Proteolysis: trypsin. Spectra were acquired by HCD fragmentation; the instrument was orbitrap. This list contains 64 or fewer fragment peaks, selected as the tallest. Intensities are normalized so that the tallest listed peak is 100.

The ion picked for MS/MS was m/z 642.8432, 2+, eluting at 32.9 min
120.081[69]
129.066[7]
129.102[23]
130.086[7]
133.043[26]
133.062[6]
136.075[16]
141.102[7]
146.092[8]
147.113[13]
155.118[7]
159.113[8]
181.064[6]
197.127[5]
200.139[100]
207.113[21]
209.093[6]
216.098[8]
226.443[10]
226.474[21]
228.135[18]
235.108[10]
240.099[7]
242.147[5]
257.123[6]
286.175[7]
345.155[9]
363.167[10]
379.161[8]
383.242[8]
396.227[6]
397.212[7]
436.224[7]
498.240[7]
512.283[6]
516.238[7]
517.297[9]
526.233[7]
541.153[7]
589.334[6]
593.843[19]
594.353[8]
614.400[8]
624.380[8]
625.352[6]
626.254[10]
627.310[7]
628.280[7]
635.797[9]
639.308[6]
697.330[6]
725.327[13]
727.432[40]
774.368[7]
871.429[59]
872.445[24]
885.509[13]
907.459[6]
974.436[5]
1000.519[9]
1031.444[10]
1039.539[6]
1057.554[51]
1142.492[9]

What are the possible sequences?
#1 NIGDGTPLGLEAK (very strong)

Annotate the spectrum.
147.11	y1
517.30	y5
727.43	y7
885.51	y9
1000.52	y10
1057.55	y11
228.14	b2
129.10	y1-H2O
130.09	y1-NH3
1039.54	y11-H2O
200.14	a2

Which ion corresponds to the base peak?
mz=200.139; ion=a2; description=the first 2 residues (NI), charge 1+, minus CO

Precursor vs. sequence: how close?
That is an error of -0.2 ppm, since the calculated m/z is 642.8433.

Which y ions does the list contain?
y1, y5, y7, y9, y10 and y11.